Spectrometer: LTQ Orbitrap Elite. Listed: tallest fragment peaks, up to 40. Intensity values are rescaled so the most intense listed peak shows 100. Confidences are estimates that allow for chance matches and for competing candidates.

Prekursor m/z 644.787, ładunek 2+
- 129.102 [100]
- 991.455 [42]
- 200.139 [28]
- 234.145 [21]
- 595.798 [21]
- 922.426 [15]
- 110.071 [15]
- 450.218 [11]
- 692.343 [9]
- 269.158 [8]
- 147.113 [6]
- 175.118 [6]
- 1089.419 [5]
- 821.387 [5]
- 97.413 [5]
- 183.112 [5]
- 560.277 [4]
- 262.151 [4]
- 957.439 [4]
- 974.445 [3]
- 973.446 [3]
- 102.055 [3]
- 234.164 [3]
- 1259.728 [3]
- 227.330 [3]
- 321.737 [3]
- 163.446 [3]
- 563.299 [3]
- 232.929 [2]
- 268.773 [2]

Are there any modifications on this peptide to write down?
Yes. Modification(s): phosphorylation on S3.

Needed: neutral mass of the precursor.
Result 1287.559 Da; calc: (m/z − 1.00728) × 2.

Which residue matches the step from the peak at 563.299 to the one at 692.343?
The spacing of 129.044 matches glutamate (E), whose residue mass is 129.043.

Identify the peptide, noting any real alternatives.
AKS[+79.9663]TEELSESK
Assignment confidence: very likely, 95%
Runners-up: none found

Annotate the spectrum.
102.055: E immonium; 129.102: y1-18; 147.113: y1; 183.112: b2-17; 200.139: b2; 234.145: y2; 269.158: b3-98; 450.218: y4; 560.277: y10-98(2+); 563.299: y5; 595.798: prec-98(2+); 692.343: y6; 821.387: y7; 922.426: y8; 957.439: b9-98; 991.455: y9-98; 1089.419: y9

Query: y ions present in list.
y1, y2, y4, y5, y6, y7, y8 and y9.

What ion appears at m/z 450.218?
m/z 450.218 is identified as y4, representing the last 4 residues (SESK), charge 1+.

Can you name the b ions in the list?
b2.